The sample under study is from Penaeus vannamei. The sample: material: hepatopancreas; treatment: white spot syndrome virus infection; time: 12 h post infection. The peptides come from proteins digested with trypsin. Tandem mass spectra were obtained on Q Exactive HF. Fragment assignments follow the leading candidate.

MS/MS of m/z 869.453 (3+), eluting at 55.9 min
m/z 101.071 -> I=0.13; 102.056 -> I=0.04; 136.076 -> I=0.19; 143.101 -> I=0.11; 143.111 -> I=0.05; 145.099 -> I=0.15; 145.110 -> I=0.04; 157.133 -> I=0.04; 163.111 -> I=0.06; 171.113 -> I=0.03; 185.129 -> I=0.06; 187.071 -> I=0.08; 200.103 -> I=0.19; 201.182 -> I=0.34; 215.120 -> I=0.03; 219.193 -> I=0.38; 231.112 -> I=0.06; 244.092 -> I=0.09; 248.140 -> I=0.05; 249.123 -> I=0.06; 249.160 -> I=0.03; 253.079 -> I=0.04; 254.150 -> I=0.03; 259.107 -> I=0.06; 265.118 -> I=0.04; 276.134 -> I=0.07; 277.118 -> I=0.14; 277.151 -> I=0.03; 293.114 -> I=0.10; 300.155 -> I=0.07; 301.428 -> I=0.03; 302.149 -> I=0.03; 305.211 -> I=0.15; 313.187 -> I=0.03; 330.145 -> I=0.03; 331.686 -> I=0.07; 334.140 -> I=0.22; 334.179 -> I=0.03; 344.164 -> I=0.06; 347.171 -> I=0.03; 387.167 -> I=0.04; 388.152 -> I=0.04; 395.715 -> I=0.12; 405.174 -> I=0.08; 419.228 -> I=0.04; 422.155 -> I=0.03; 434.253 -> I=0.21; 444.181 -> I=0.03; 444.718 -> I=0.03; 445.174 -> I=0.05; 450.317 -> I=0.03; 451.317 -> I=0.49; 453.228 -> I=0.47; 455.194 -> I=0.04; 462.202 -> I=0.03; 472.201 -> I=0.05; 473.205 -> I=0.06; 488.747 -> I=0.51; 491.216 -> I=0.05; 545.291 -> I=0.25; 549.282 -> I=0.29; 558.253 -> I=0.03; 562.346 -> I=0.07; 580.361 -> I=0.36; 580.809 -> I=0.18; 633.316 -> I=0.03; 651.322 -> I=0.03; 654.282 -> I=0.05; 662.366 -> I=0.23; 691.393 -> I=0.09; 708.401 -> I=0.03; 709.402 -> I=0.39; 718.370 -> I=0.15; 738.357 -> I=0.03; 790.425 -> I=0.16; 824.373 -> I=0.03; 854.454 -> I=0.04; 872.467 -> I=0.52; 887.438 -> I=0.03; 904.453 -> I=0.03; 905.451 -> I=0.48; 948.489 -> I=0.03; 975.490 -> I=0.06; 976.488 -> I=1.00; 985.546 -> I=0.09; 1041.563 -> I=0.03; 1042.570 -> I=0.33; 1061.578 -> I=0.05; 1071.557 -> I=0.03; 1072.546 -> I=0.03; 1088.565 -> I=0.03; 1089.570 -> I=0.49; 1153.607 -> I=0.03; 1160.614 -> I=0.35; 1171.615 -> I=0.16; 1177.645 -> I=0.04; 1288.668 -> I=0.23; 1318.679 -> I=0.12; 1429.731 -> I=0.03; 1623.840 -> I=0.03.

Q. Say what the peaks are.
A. y1 (451.317), y2 (580.361), y3 (709.402), y4 (872.467), y5 (985.546), y6 (1042.570), y7 (1171.615), y8 (1318.679), b1 (434.253), b2 (549.282), b3 (662.366), b4 (790.425), b5 (905.451), b6 (976.488), b7 (1089.570), b8 (1160.614), b9 (1288.668), y2-H2O (562.346), y3-H2O (691.393), y4-H2O (854.454), y7-H2O (1153.607), b5-H2O (887.438), b7-H2O (1071.557), b7-NH3 (1072.546), a6 (948.489), a7 (1061.578), internal AL-CO (157.133), internal GL (171.113), internal AL (185.129), internal DA (187.071), internal AQ (200.103), internal QD (244.092), internal QF-CO (248.140), internal FE-CO (249.123), internal FE-H2O (259.107), internal YE-CO (265.118), internal QF (276.134), internal FE (277.118), internal YE (293.114), internal DAL (300.155), internal LAQ (313.187), internal FEG (334.140), internal AQF (347.171), internal QFE-H2O (387.167), internal QFE (405.174), internal YEE (422.155), internal DLQD (472.201), imm. Q (101.071), imm. E (102.056), imm. Y (136.076), whole tag (305.211)

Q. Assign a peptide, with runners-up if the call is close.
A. (+304.21)-EDLQDALAQFEGLYEEK(+304.21)
How sure: 0.99

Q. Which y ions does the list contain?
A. y1, y2, y3, y4, y5, y6, y7 and y8.

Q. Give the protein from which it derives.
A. Poly [ADP-ribose] polymerase (C7M84_011317, A0A3R7NYK6), residues 544 to 560.